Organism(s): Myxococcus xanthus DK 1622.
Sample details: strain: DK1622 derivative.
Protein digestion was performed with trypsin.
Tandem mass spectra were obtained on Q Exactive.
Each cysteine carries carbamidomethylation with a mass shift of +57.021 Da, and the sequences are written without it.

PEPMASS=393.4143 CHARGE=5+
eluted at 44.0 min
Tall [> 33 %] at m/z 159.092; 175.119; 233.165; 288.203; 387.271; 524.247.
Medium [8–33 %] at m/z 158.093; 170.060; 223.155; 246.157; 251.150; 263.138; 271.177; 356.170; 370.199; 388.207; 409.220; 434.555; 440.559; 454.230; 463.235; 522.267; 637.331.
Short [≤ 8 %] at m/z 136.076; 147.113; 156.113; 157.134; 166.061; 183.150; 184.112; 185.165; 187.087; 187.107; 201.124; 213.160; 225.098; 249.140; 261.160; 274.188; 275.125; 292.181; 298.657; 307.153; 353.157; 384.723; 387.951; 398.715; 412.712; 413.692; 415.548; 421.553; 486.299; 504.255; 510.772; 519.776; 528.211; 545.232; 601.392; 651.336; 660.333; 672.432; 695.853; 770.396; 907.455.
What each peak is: 175.12 (y1), 288.20 (y2), 387.27 (y3), 251.15 (b2), 388.21 (b3), 263.14 (b4++), 298.66 (b5++), 356.17 (b6++), 412.71 (b7++), 463.24 (b8++), 519.78 (b9++), 421.55 (b11+++), 660.33 (b12++), 440.56 (b12+++), 695.85 (b13++), 158.09 (y1-NH3), 271.18 (y2-NH3), 370.20 (b3-H2O), 907.46 (b8-H2O), 454.23 (b8-H2O++), 510.77 (b9-H2O++), 223.16 (a2), 185.17 (internal VL-CO), 213.16 (internal VL), 225.10 (internal HS), 275.13 (internal HH), 353.16 (internal HSGA), 159.09 (imm. W)
Peptide call: HLHHADITIHSGAWVLR (high, 99%)
Modified residues: none; Molecular formula: C89H135N29O22; Precursor error: +0.7 ppm; Cleavages seen: 14 of 16; Organism: Myxococcus xanthus; Neutral mass: 1962.035 Da; Order not shown by the fragments: H1-L2, H10-S11